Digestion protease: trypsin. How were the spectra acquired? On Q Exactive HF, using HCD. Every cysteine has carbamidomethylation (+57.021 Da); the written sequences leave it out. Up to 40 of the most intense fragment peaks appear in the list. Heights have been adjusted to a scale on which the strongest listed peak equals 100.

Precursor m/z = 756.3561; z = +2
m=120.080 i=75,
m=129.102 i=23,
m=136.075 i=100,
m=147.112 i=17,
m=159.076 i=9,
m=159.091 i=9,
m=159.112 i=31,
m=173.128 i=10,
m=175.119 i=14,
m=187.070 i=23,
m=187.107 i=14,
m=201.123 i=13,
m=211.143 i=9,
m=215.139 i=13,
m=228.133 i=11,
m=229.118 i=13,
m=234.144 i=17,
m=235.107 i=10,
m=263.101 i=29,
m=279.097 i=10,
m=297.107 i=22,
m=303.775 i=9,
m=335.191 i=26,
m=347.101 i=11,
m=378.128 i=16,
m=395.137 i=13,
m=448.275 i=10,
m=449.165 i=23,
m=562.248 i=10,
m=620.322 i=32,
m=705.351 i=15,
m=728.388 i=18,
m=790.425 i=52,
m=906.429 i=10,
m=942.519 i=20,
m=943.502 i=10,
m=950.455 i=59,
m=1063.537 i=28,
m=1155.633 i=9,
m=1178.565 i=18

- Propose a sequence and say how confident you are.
  ADFDLCGLGDITSK
Match probability: 0.99

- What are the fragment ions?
  120.080 (imm F), 129.102 (y1-H2O), 147.112 (y1), 159.076 (a2), 187.070 (b2), 201.123 (DL-CO internal), 215.139 (IT internal), 228.133 (GLG internal), 229.118 (DL internal), 234.144 (y2), 235.107 (DF-CO internal), 263.101 (DF internal), 335.191 (y3), 378.128 (DFD internal), 448.275 (y4), 449.165 (b4), 562.248 (b5), 620.322 (y6), 790.425 (y8), 950.455 (y9), 1063.537 (y10), 1178.565 (y11)

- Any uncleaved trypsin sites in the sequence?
  None.